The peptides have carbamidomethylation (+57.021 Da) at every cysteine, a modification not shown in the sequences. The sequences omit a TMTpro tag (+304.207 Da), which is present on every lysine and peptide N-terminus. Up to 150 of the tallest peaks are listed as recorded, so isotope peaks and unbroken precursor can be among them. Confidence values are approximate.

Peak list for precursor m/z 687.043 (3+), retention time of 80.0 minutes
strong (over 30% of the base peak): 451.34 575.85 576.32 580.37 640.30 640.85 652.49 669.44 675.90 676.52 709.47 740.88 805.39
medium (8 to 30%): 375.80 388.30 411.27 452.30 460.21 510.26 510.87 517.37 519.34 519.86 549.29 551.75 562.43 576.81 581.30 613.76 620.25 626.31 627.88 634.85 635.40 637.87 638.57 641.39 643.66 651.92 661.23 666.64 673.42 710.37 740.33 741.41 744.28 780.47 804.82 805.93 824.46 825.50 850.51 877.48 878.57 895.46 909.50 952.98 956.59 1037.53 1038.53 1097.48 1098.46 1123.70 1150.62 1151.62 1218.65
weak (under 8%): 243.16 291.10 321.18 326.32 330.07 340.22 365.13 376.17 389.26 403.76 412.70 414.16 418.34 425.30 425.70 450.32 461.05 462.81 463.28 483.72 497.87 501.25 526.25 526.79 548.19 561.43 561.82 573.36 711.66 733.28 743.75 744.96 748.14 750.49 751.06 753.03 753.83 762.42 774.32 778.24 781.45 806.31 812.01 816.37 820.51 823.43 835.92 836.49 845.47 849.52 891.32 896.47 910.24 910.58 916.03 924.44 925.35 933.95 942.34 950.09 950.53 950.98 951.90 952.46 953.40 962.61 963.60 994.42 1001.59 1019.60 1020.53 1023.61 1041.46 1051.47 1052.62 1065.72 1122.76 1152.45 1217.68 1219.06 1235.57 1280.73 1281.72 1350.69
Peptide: M[Oxidation]IEETLLEAEEK
Confidence: near certain, 99%
Modifications: oxidation on M1
Molecular formula: C77[13C]14H153N15[15N]4O31S
Bonds covered: 8 of 11
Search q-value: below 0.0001
From protein: Ribosome-recycling factor (frr, A0A291QH91)
Precursor neutral mass: 2058.107 Da
Order not shown by the fragments: M1-E4
Fragment matches: y1 = 451.34 | y2 = 580.37 | y3 = 709.47 | y4 = 780.47 | y5 = 909.50 | b4 = 823.43 | b5 = 924.44 | b6 = 1037.53 | b6++ = 519.34 | b7 = 1150.62 | b7++ = 576.32 | b8++ = 640.30 | b9 = 1350.69 | b9++ = 675.90 | b10++ = 740.88 | b11++ = 805.39 | y4-H2O = 762.42 | b6-H2O = 1019.60 | b6-H2O++ = 510.26 | y2 isotope = 581.30 | y3 isotope = 710.37 | y4 isotope = 781.45 | b5 isotope = 925.35 | b6-H2O isotope = 1020.53

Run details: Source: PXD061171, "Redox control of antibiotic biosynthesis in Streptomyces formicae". The sample material stems from Streptomyces formicae. Sample details: material: whole-cell biomass; medium: SFM agar; time: 5 days growth. The digestion used trypsin. Measured on Orbitrap Eclipse (CID). The fragment scans are low resolution (about ±0.5 m/z).